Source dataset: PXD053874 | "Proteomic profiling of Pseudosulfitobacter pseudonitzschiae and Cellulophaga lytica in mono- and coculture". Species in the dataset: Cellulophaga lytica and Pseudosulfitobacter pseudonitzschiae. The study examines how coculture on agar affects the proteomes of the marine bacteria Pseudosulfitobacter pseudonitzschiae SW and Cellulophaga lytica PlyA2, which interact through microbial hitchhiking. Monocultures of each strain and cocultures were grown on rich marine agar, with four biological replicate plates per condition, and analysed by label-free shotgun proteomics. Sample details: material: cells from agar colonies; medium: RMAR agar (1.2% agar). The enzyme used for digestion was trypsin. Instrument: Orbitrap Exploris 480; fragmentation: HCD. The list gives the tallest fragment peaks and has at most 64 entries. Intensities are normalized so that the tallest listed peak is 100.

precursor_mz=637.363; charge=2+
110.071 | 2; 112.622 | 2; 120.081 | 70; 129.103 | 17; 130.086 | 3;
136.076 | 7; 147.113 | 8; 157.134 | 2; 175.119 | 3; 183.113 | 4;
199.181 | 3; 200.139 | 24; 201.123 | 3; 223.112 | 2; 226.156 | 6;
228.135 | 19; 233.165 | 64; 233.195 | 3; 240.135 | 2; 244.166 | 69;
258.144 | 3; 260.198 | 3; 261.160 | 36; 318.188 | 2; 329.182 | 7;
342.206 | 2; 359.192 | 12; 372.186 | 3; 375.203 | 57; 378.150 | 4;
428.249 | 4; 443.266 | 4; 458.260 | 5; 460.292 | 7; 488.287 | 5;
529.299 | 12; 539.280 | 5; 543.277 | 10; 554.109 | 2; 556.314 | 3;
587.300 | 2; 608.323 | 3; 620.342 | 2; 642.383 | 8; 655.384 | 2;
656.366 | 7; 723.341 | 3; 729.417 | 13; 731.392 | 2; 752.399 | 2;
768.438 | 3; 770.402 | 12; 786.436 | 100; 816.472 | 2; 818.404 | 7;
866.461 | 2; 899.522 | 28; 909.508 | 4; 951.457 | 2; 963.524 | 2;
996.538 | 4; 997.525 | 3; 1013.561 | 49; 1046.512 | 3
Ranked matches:
1) FLNIGSLAVDPK	0.99
Mods: none
Theoretical neutral mass: 1272.7078 Da
Matched intensity: 84%
Backbone bonds with an ion: 10 of 11
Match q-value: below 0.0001
Assigned peaks:
- 147.113: y1
- 244.166: y2
- 359.192: y3
- 458.260: y4
- 529.299: y5
- 642.383: y6
- 729.417: y7
- 786.436: y8
- 899.522: y9
- 1013.561: y10
- 261.160: b2
- 375.203: b3
- 488.287: b4
- 129.103: y1-H2O
- 130.086: y1-NH3
- 226.156: y2-H2O
- 996.538: y10-NH3
- 233.165: a2
- 460.292: a4
- 183.113: internal SL-H2O
- 200.139: internal LN-CO
- 201.123: internal SL
- 228.135: internal LN
- 240.135: internal IGS-H2O
- 258.144: internal IGS
- 329.182: internal GSLA
- 372.186: internal NIGS
- 120.081: imm. F